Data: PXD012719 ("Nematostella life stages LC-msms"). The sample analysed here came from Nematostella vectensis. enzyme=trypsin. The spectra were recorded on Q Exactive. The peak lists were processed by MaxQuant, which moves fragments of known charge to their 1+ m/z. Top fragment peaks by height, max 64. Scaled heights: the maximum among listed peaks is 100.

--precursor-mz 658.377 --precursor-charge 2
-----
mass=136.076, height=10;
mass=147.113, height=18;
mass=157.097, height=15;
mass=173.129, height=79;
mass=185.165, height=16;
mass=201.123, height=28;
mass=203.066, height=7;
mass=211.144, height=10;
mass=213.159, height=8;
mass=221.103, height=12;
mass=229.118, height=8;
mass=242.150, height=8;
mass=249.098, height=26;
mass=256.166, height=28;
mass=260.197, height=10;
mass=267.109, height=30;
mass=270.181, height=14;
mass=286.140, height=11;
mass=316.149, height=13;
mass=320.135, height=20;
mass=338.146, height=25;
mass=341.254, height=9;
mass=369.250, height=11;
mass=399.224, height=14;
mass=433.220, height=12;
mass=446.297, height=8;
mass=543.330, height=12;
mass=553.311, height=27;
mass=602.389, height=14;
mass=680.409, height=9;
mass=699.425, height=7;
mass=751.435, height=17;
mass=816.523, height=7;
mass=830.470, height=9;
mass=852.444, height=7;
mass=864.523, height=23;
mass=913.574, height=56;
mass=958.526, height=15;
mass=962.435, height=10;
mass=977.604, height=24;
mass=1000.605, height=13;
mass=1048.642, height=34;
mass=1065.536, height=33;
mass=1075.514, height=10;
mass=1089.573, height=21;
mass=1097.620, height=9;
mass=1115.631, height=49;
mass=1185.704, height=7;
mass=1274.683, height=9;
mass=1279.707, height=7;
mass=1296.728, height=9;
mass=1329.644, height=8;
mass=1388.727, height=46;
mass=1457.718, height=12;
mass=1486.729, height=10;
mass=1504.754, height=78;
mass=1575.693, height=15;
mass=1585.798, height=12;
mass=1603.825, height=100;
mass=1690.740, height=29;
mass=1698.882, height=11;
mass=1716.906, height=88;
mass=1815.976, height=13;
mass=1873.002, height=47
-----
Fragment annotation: 147.11: y1 +K, 446.30: y4 +TVV, 602.39: y6 +GV, 816.52: y8 +TL, 913.57: y9 +P, 1000.61: y10 +S, 1115.63: y11 +D, 201.12: b2 +SI, 316.15: b3 +D, 1097.62: y11-H2O, 852.44: b9-H2O, 173.13: a2, 270.18: internal-LGV, 286.14: internal-SPT, 399.22: internal-SPTL
Best hit: SIDSPTLGVTVVK
Confidence: secure, 99%
Lower-ranked matches: n/a
Modified residues: none
Elemental formula: C58H102N14O20
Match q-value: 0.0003
Source protein: Uncharacterized protein (NEMVEDRAFT_v1g196670, A7RG19)
Residues: 589-601
Observed mass: 1314.739 Da
Order not fixed by the main ion series: S1-I2, T6-L7, G8-V9, T10-V12